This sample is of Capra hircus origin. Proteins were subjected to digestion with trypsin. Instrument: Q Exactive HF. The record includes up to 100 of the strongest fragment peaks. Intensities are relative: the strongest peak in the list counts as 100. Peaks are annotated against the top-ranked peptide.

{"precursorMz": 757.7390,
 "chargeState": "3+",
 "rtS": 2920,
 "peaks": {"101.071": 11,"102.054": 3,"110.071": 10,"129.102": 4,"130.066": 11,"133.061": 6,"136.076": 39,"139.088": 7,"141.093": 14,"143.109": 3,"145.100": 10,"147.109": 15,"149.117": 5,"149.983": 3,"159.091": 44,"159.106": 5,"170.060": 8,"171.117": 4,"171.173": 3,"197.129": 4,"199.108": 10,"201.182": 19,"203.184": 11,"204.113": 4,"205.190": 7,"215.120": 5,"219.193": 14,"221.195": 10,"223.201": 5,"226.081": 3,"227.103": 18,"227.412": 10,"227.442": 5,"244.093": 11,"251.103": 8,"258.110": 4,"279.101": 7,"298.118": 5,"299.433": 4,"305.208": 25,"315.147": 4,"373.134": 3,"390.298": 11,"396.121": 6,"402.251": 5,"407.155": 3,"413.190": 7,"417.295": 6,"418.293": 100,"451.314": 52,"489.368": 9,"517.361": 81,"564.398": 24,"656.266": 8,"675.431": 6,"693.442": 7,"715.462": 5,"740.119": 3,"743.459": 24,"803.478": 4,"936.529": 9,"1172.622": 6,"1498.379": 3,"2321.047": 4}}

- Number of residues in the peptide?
  Number of residues: 13.

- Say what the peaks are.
  418.293: b1
517.361: b2
451.314: y1
159.091: imm(W)
136.076: imm(Y)
305.208: tag ion
564.398: y2
743.459: b4
227.103: int PE
101.071: imm(Q)
390.298: a1
244.093: int QD
199.108: int PE-28
936.529: y5
489.368: a2
656.266: int PEWQD
693.442: y3
1172.622: b7
675.431: y3-18
402.251: y4-18^2
715.462: a4
803.478: y4-18
197.129: int VP
102.054: imm(E)
407.155: int QDY
373.134: int DQE

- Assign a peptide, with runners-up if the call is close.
  [iTRAQ8plex]-IVPEWQDYDQEIK[iTRAQ8plex]
Chance of being right: 99%

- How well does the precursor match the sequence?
  -4.1 ppm, based on a calculated m/z of 757.7421.

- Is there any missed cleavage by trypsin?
  No.

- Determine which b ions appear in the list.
  b1, b2, b4 and b7.